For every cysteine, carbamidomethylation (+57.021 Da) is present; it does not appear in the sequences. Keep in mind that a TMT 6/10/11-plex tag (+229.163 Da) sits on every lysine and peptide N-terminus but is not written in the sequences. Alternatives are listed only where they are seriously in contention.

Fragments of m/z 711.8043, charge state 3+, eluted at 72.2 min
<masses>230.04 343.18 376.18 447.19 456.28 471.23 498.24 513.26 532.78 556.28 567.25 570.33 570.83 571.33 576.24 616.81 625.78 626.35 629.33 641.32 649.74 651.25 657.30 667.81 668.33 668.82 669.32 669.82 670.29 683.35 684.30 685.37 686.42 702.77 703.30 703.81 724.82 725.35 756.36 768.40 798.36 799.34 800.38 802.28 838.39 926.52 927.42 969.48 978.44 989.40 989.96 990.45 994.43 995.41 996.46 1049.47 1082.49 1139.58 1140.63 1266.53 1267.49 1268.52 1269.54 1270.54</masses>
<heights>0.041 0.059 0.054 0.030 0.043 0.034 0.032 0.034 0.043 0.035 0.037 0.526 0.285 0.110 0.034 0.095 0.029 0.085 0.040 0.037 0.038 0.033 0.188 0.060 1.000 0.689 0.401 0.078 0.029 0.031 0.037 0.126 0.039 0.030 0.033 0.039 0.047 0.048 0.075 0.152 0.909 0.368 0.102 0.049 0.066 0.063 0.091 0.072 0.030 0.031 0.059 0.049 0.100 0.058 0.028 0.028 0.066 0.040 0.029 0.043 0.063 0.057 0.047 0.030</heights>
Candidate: LQVLDPVPKPVIK
How sure: fairly high
Mods: only the fixed ones
Elemental formula: C93[13C]12H180N19[15N]3O23
Precursor error: +0.3 ppm
Share of listed intensity explained: 42%
Cleavages seen: 6 of 12
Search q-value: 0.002
Protein's organism: Homo sapiens
Neutral mass: 2132.391 Da
Residues the ladder does not order: Q2-L4, P6-V7, P8-K9, P10-I12
Assignments: y1+ at 376.18, y4+ at 685.37, y6++ at 570.83, y8++ at 668.33, b1+ at 343.18, b4+ at 683.35, b5+ at 798.36, b7+ at 994.43, b9++ at 724.82, y4+ iso1 at 686.42, b5+ iso1 at 799.34, b7+ iso1 at 995.41

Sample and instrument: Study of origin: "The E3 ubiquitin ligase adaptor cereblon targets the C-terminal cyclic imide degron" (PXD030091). Organisms in this study: Homo sapiens and Bos taurus. The study maps C-terminal cyclic imide post-translational modifications in proteins and tests whether the E3 ligase adaptor cereblon recognises them as degrons. Proteomes of tissues (red blood cells, bovine lens) and human cell lines were profiled by TMT-labelled quantitative proteomics to see how cereblon regulates these modifications globally. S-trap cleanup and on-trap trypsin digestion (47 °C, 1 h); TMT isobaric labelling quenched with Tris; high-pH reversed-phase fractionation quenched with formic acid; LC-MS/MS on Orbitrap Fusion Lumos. Sample conditions: strain: MM.1S; material: cells. For digestion, trypsin was used. Fragment spectra were generated by CID and measured on Orbitrap Fusion Lumos. MS2 resolution: low (0.5 m/z tolerance).